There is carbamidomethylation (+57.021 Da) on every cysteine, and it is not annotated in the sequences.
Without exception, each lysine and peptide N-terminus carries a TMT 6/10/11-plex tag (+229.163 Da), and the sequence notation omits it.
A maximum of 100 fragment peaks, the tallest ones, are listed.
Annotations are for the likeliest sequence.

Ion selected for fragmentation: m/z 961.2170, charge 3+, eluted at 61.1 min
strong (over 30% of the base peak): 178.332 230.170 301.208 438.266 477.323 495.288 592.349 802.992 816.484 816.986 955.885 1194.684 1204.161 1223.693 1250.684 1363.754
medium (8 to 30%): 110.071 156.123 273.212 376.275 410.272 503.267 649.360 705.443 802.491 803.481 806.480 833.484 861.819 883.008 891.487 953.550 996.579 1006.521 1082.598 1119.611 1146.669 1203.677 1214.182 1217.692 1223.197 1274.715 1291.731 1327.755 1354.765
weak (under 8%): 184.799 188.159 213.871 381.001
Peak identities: 110.071 imm. H, 230.170 intact tag, 273.212 a1, 301.208 b1, 376.275 y1, 410.272 a2, 438.266 b2, 477.323 y2, 495.288 b3, 503.267 b9^2+, 592.349 b4, 649.360 b5, 705.443 y4, 806.480 y5, 816.484 b13^2+, 816.986 b13^2+ 13C, 891.487 b7, 953.550 y6, 1082.598 y7, 1214.182 y20-NH3^2+, 1217.692 b11, 1250.684 y9, 1274.715 b12
Putative peptide: AHGPGLEGGLVGKPAEFTIDTK (99%)
Elemental formula: C122[13C]12H216N29[15N]3O37; Theoretical neutral mass: 2880.6318 Da; Share of listed intensity explained: 57%; Backbone bonds with an ion: 16 of 21; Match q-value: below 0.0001; From protein: Filamin-B (FLNB, O75369); Protein positions: 1045-1066

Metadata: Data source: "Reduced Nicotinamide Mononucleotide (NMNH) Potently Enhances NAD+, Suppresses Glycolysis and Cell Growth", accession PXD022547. Species: Homo sapiens. Experimental condition: material: cultured cells. Enzymatic digestion was performed using trypsin. Fragmentation by HCD; spectra measured on Orbitrap Fusion Lumos.